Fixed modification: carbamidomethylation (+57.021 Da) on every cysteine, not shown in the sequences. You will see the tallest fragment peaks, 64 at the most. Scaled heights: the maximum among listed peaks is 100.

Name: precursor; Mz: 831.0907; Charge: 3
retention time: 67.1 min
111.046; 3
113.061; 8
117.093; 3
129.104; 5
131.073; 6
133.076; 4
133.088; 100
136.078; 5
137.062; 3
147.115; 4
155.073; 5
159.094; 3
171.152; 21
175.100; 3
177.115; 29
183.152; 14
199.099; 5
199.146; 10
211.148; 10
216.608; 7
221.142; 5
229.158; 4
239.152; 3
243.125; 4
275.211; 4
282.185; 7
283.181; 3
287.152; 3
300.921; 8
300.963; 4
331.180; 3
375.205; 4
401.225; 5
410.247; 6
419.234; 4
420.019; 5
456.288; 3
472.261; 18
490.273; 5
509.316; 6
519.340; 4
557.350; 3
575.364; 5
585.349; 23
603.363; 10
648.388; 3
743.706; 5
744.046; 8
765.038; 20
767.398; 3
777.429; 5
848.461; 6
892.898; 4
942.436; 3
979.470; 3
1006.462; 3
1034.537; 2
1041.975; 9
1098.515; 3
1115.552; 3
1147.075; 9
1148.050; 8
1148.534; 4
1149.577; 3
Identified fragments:
129.104,y1-H2O
147.115,y1
159.094,Imm-W
171.152,a2
199.146,b2
275.211,y2
519.340,y4
648.388,y5
765.038,y19³⁺
777.429,y6
848.461,y7
892.898,y14²⁺
942.436,y15²⁺
1006.462,y16²⁺
1034.537,y8
1041.975,y17²⁺
1098.515,y18²⁺
1149.577,y9
Best hit: VVPLAQVEEETM(ox)DWAEEMLKK 99%
Elemental formula: C109H175N25O37S2
Precursor mass error: +19.3 ppm
Bonds covered: 14 of 20
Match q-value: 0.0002
Source protein: 1,4-dihydroxy-2-naphthoyl-CoA synthase (menB, A0A1D2LP08)
Protein positions: 192-212
Neutral mass: 2490.250 Da

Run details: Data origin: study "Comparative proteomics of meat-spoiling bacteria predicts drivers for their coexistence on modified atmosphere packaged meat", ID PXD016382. Experimental condition: material: bacterial cells; medium: meat simulation medium; time: exponential growth phase. The peptides result from digestion with trypsin. Fragmentation: HCD; instrument: Q Exactive HF-X.